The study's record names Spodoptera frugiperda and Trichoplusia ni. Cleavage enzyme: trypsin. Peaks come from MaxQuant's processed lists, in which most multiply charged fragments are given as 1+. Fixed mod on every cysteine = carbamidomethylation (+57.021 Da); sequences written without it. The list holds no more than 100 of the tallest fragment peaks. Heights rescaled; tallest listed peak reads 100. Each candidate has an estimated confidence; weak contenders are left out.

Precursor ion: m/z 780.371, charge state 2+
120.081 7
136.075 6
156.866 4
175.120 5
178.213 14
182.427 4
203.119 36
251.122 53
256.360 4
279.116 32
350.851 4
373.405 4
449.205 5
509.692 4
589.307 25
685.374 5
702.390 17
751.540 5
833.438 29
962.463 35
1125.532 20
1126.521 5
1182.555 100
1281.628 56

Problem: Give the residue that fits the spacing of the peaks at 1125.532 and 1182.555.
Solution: The peaks are 57.023 apart, matching glycine (G) with residue mass 57.021.

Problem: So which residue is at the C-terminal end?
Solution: Arginine, symbol R.

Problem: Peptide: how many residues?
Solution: 13 residues.

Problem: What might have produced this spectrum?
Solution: FMVGYEMLAQSQR [almost certain]

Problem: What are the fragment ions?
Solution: 120.08 -> immonium F; 136.08 -> immonium Y; 175.12 -> y1; 251.12 -> a2; 279.12 -> b2; 449.21 -> internal-VGYE; 589.31 -> y5; 685.37 -> y6-17; 702.39 -> y6; 833.44 -> y7; 962.46 -> y8; 1125.53 -> y9; 1182.56 -> y10; 1281.63 -> y11

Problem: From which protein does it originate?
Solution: Galactose-1-phosphate uridylyltransferase (LOC118281232, A0A9R0DK27, Spodoptera frugiperda), residues 315 to 327 (not unique: other genes encoding it, 2).

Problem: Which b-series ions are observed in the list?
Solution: b2.

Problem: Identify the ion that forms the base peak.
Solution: Assignment for m/z 1182.555: y10, i.e. the last 10 residues (GYEMLAQSQR), charge 1+.

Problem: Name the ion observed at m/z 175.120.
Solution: m/z 175.120 corresponds to y1, i.e. the last residue (R), charge 1+.